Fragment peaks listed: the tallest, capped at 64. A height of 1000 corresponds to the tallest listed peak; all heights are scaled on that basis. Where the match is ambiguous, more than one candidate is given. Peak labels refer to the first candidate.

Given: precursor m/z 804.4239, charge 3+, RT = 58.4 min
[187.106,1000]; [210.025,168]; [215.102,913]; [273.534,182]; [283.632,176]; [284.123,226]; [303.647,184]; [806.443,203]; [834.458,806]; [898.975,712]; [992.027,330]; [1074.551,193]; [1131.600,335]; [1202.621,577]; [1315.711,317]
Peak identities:
| m/z | ion |
|---|---|
| 1074.551 | y10 |
| 1131.600 | y11 |
| 1202.621 | y12 |
| 1315.711 | y13 |
| 834.458 | y17 2+ |
| 898.975 | y18 2+ |
| 992.027 | y20 2+ |
| 215.102 | b2 |
| 187.106 | a2 |
| 284.123 | internal-EGP |
Ranking:
- DVVDSVEGPVVLAGHSYGGALITR, 90%
Monoisotopic mass: 2410.2492 Da
Error: +0.3 ppm
Explained intensity: 86%
Bonds covered: 8 of 23
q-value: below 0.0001
Measured neutral mass: 2410.250 Da

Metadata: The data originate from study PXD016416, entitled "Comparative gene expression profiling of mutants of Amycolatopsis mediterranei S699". The sample derives from Amycolatopsis mediterranei S699. Experimental condition: material: cells. For digestion, trypsin was used. Spectra were acquired on Q Exactive.